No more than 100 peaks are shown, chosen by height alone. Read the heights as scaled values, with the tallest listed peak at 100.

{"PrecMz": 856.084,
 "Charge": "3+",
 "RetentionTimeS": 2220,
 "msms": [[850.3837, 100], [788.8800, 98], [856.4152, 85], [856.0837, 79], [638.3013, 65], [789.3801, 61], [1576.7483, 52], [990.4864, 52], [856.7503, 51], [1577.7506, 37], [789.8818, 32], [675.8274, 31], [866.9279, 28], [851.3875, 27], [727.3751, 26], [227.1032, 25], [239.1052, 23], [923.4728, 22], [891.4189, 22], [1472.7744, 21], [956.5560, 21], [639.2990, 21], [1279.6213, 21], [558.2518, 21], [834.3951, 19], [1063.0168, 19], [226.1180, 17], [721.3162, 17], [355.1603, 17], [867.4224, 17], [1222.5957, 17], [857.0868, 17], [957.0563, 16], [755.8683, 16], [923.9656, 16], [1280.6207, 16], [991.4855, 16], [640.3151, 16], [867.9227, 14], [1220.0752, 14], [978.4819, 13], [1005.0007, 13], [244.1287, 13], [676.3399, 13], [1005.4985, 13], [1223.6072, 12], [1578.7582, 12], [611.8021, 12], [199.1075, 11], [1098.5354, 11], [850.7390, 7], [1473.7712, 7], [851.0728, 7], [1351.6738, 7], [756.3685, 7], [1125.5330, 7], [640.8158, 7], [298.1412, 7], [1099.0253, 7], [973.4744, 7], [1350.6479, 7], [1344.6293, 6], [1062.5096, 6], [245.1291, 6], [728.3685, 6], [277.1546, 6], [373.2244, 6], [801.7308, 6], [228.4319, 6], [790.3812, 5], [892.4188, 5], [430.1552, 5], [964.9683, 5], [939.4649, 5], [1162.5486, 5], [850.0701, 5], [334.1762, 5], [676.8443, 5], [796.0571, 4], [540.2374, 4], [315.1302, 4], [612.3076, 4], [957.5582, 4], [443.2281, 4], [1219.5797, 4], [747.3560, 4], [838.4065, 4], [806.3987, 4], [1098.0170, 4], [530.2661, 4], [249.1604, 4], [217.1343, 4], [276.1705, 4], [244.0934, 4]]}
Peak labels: y4 at 638.3013, y6 at 850.3837, y7 at 978.4819, y8 at 1125.5330, y9 at 1222.5957, y9²⁺ at 611.8021, y10 at 1279.6213, y10²⁺ at 640.3151, y11 at 1350.6479, y11²⁺ at 675.8274, y13 at 1576.7483, y13²⁺ at 788.8800, y14²⁺ at 838.4065, y15²⁺ at 866.9279, y16²⁺ at 923.4728, y17²⁺ at 1005.0007, y18²⁺ at 1062.5096, y19²⁺ at 1098.0170, y21²⁺ at 1219.5797, b2 at 244.1287, b4 at 443.2281, b5 at 558.2518, b6 at 721.3162, b7 at 834.3951, b8 at 891.4189, b9 at 990.4864, b13 at 1344.6293, b18²⁺ at 964.9683, b2-H2O at 226.1180, b2-NH3 at 227.1032, b3-NH3 at 355.1603, b5-H2O at 540.2374, b9-NH3 at 973.4744, a7 at 806.3987, parent-H2O³⁺ at 850.0701, parent³⁺ at 856.0837, int. PF-CO at 217.1343, int. DQ at 244.0934, int. PF at 245.1291, int. YI-CO at 249.1604, int. FK at 276.1705, int. YI at 277.1546, int. PEA at 298.1412, int. DQA at 315.1302, int. YIG at 334.1762, int. PFK at 373.2244, int. DQAD at 430.1552, y9²⁺ iso1 at 612.3076, y4 iso1 at 639.2990, y10²⁺ iso1 at 640.8158, y13²⁺ iso1 at 789.3801, y13²⁺ iso2 at 789.8818, y13²⁺ iso3 at 790.3812, y6 iso1 at 851.3875, parent³⁺ iso1 at 856.4152, parent³⁺ iso2 at 856.7503, parent³⁺ iso3 at 857.0868, y15²⁺ iso1 at 867.4224, y15²⁺ iso2 at 867.9227, b8 iso1 at 892.4188, b9 iso1 at 991.4855, y17²⁺ iso1 at 1005.4985, y9 iso1 at 1223.6072, y10 iso1 at 1280.6207, y13 iso1 at 1577.7506, y13 iso2 at 1578.7582
Peptide call: KDQADYIGVPEAGPFKPDHYRY
ID confidence: 0.99
Modified residues: none
Elemental formula: C118H168N30O35
Monoisotopic mass: 2565.2288 Da
Matched intensity: 82%
Bond coverage: 16 of 21
Taxon: Caulobacter vibrioides
Observed mass: 2565.230 Da
Order not fixed by the main ion series: P10-E11, P17-D18, H19-Y22

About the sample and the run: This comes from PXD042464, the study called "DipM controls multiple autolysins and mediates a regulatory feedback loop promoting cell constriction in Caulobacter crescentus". The sample under study is from Caulobacter vibrioides. Conditions of this sample: strain: NA1000 derivative; material: cells; extract: anti-FLAG co-immunoprecipitation after formaldehyde crosslinking. Digest: trypsin. The mass spectrometer used was Q Exactive Plus, with HCD as the fragmentation method.